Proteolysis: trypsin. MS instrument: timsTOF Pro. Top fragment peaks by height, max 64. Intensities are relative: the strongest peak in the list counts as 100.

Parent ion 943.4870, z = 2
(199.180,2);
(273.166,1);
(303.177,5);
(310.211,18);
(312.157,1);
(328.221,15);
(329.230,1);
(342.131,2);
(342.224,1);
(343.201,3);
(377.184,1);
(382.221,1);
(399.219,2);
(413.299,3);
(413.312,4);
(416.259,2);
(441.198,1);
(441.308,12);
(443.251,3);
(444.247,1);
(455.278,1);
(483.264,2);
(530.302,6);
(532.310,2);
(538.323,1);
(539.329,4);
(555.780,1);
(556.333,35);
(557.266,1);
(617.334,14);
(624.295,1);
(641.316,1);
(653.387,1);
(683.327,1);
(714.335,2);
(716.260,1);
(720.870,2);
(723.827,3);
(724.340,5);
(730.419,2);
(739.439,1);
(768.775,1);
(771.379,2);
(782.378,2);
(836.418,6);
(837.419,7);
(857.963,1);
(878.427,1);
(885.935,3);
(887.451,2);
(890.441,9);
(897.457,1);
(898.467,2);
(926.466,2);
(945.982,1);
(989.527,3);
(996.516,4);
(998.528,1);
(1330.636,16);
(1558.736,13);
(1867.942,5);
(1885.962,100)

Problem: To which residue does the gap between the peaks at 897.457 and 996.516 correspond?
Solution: It works out to 99.059, which fits valine (V) (residue mass 99.068).

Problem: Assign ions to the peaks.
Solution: 303.177 y2 +QR, 416.259 y3 +L, 530.302 y4 +N, 617.334 y5 +S, 730.419 y6 +L, 890.441 y7 +C[Carbamidomethyl], 989.527 y8 +V, 1330.636 y11 +PDE, 1558.736 y13 +ID, 836.418 y14++ +L, 328.221 b3 +LTL, 441.308 b4 +I, 556.333 b5 +D, 653.387 b6 +P, 897.457 b8 +DE, 996.516 b9 +V, 714.335 y12-H2O++, 878.427 y15-NH3++, 310.211 b3-H2O, 538.323 b5-H2O, 413.312 a4, 1885.962 precursor, 342.131 int PDE, 441.198 int IDPD, 443.251 int TLID

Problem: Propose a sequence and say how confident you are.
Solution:
- LTLIDPDEVC[Carbamidomethyl]LSNLQR, confident, 99%

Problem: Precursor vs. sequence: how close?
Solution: The error is -1.1 ppm, given a calculated m/z of 943.4880.

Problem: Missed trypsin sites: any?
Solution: Missed sites: 0.

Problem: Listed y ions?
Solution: y2, y3, y4, y5, y6, y7, y8, y11, y13 and y14.

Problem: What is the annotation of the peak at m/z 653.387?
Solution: m/z 653.387 is assigned as b6, that is, the first 6 residues (LTLIDP), charge 1+.